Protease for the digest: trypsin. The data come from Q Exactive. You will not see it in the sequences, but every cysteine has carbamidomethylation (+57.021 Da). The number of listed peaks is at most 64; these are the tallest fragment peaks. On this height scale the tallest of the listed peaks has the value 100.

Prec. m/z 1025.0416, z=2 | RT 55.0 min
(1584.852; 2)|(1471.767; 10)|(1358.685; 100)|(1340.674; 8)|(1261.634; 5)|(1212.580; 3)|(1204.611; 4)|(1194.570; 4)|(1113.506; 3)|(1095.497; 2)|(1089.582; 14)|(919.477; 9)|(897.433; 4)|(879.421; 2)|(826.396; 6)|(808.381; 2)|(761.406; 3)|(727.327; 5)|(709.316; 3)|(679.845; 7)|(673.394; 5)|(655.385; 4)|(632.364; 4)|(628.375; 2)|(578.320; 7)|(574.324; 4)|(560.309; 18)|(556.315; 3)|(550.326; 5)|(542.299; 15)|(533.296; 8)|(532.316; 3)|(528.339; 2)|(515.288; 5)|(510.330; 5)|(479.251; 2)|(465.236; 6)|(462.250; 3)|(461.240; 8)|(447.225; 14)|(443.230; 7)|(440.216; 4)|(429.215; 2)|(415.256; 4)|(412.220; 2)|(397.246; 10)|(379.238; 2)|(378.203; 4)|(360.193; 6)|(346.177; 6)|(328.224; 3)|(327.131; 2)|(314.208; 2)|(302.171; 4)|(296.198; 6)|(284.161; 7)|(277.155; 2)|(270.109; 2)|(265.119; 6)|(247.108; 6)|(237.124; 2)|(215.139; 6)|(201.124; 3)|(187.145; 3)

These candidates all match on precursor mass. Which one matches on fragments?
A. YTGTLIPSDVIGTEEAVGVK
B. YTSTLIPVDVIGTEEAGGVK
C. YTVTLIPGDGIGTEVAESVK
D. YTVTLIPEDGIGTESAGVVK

C

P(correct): 99%
Assignments: 187.145 (int TL-CO); 201.124 (int TV); 215.139 (int TL); 237.124 (a2); 247.108 (b2-H2O); 265.119 (b2); 270.109 (int PGD); 284.161 (int TVT-H2O); 296.198 (int VTL-H2O); 302.171 (int TVT); 314.208 (int VTL); 327.131 (int PGDG); 328.224 (int TLI); 346.177 (b3-H2O); 415.256 (int TVTL); 440.216 (int PGDGI); 447.225 (b4-H2O); 465.236 (b4); 515.288 (y5-H2O); 533.296 (y5); 550.326 (a5); 560.309 (b5-H2O); 578.320 (b5); 632.364 (y6); 673.394 (b6-H2O); 679.845 (y14++); 761.406 (y7); 919.477 (y9); 1089.582 (y11); 1204.611 (y12); 1261.634 (y13); 1340.674 (y14-H2O); 1358.685 (y14); 1471.767 (y15); 1584.852 (y16)